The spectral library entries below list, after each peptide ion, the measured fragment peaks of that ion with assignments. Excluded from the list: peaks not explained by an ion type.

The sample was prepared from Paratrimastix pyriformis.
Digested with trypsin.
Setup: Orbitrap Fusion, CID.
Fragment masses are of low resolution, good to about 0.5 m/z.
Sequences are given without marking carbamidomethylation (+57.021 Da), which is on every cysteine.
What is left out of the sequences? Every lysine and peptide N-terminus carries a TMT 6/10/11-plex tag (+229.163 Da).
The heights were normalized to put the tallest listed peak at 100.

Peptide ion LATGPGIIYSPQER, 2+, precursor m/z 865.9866
315.28 17% a1
343.28 49% b1
414.30 45% b2
512.25 17% y4-NH3
515.32 46% b3
529.24 28% y4
572.31 40% b4
616.26 30% y5
726.36 23% b6
779.28 43% y6
811.47 30% a7
839.46 59% b7
856.97 88% prec-H2O++
892.45 57% y7
952.70 55% b8
1005.66 19% y8
1115.77 42% b9
1159.72 75% y10
1202.84 58% b10
1216.70 95% y11
1317.73 74% y12
1318.63 12% y12 isotope
1388.85 100% y13
1556.95 26% b13
Confidence: 0.99

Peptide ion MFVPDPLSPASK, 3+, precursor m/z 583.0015
316.30 100% y4++
359.90 57% y5++
376.30 16% y1
455.85 16% y7-H2O++
458.94 31% b6++
463.28 28% y2
515.59 30% b7++
534.37 13% y3
559.10 93% b8++
561.84 7% y9-H2O++
570.99 13% y9++
577.00 15% prec-H2O+++
598.47 9% b9-H2O++
607.22 13% b3 or b9++
631.35 54% y4
632.31 18% y4 isotope
642.76 7% b10++
686.68 9% b11++
718.33 19% y5
819.55 26% b5
820.50 7% b5 isotope
1029.67 18% b7
1030.66 12% b7 isotope
1116.73 36% b8
1117.81 27% b8 isotope
Confidence: 0.99

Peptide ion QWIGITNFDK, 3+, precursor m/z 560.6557
376.29 35% y1
377.20 8% y1 isotope
414.31 32% b5++
427.35 18% y5++
455.98 15% b6-H2O++
464.80 20% b6++
473.28 11% y2-H2O
491.27 76% y2
492.41 10% y2 isotope
522.08 5% b7++
554.80 20% prec-H2O+++
586.49 6% b8-H2O++
595.42 100% b8++
638.37 29% y3
639.25 5% y3 isotope
657.37 12% b3
714.35 13% b4
735.38 8% y4-NH3
752.31 6% y4
827.58 38% b5
836.38 7% y5-NH3
928.66 6% b6
1042.56 6% b7
Confidence: 0.99

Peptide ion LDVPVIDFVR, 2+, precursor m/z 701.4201
257.31 2% y2-NH3
315.32 5% a1
343.32 11% b1
404.23 4% y3-NH3
421.27 71% y3
422.18 4% y3 isotope
458.29 100% b2
459.34 4% b2 isotope
519.27 2% y4-NH3
529.37 6% a3
536.20 3% y4
557.37 46% b3
692.39 7% prec-H2O++
725.55 3% a5
753.57 20% b5
845.55 54% y7
866.62 11% b6
944.65 75% y8
981.65 85% b7
1059.77 22% y9
1128.70 10% b8
1227.83 10% b9
Confidence: 0.99

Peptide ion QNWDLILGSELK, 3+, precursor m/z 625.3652
376.41 78% y1
387.28 5% b4++
489.31 100% y2
490.18 12% y2 isotope
500.36 39% b6++
556.92 58% b7++
585.31 68% b8++
618.33 10% y3
684.46 86% b10-H2O++
693.47 44% b10++
705.33 8% y4
741.06 5% b11-H2O++
744.43 11% y5-H2O
749.94 81% b11++
762.50 24% y5
763.59 5% y5 isotope
773.35 4% b4
886.41 15% b5
1112.59 8% b7
1169.70 7% b8
Confidence: 0.99

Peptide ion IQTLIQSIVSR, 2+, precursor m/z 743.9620
315.28 21% a1
343.26 36% b1
471.29 32% b2
561.52 15% y5
572.28 27% b3
657.63 17% a4
685.47 50% b4
689.27 29% y6
735.14 100% prec-H2O++
798.51 33% b5
802.43 34% y7
915.58 19% y8
926.55 22% b6
995.58 16% b7-H2O
1013.69 21% b7
1016.70 43% y9
1108.76 13% b8-H2O
1126.80 17% b8
1127.78 12% b8 isotope
1144.74 81% y10
1225.99 20% b9
Confidence: 0.99